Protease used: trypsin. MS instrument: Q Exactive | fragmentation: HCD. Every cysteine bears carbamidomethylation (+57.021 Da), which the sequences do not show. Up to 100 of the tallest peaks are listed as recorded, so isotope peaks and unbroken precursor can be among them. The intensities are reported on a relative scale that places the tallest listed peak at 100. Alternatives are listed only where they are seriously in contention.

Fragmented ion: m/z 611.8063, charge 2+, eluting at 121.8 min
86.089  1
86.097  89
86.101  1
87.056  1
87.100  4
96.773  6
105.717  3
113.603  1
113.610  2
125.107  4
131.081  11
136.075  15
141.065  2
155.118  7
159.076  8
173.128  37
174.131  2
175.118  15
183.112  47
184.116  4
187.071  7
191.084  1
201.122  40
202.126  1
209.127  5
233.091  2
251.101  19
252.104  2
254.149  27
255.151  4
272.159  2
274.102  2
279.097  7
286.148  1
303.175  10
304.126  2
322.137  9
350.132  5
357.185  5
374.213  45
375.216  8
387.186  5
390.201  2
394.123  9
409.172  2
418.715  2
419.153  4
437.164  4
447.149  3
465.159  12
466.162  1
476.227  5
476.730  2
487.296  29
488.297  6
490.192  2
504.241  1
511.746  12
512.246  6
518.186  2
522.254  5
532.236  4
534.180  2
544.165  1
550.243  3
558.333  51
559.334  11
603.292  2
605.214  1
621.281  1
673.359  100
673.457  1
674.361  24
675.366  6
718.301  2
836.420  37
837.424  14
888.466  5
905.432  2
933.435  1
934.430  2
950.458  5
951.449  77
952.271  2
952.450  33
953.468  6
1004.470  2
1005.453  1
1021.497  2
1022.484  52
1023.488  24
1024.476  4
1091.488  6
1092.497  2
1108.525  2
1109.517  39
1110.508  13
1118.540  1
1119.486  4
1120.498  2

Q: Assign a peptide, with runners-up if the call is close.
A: {"LSAN(+0.98)YDAIAQR": 0.99}

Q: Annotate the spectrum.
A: 175.118: y1, 303.175: y2, 374.213: y3, 487.296: y4, 558.333: y5, 673.359: y6, 836.420: y7, 418.715: y7^2, 951.449: y8, 476.227: y8^2, 1022.484: y9, 511.746: y9^2, 1109.517: y10, 201.122: b2, 272.159: b3, 387.186: b4, 550.243: b5, 286.148: y2-NH3, 357.185: y3-NH3, 933.435: y8-H2O, 934.430: y8-NH3, 1004.470: y9-H2O, 1005.453: y9-NH3, 183.112: b2-H2O, 254.149: b3-H2O, 532.236: b5-H2O, 718.301: b7-H2O, 173.128: a2, 522.254: a5, 603.292: prec-NH3^2, 131.081: internal SA-CO, 141.065: internal SA-H2O, 159.076: internal SA, 187.071: internal AN(+0.98), 251.101: internal N(+0.98)Y-CO, 274.102: internal SAN(+0.98), 279.097: internal N(+0.98)Y, 350.132: internal AN(+0.98)Y, 394.123: internal N(+0.98)YD, 437.164: internal SAN(+0.98)Y, 465.159: internal AN(+0.98)YD, 86.097: L/I immonium, 136.075: Y immonium, 87.100: L/I immonium 13C, 174.131: a2 13C, 184.116: b2-H2O 13C, 202.126: b2 13C, 252.104: internal N(+0.98)Y-CO 13C, 255.151: b3-H2O 13C, 375.216: y3 13C, 466.162: internal AN(+0.98)YD 13C, 476.730: y8^2 13C, 488.297: y4 13C, 512.246: y9^2 13C, 559.334: y5 13C, 674.361: y6 13C, 675.366: y6 13C2, 837.424: y7 13C, 952.450: y8 13C, 1023.488: y9 13C

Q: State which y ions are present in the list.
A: y1, y2, y3, y4, y5, y6, y7, y8, y9 and y10.

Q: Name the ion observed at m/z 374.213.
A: m/z 374.213 = y3; the last 3 residues (AQR), charge 1+.

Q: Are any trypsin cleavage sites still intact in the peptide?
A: The peptide contains none.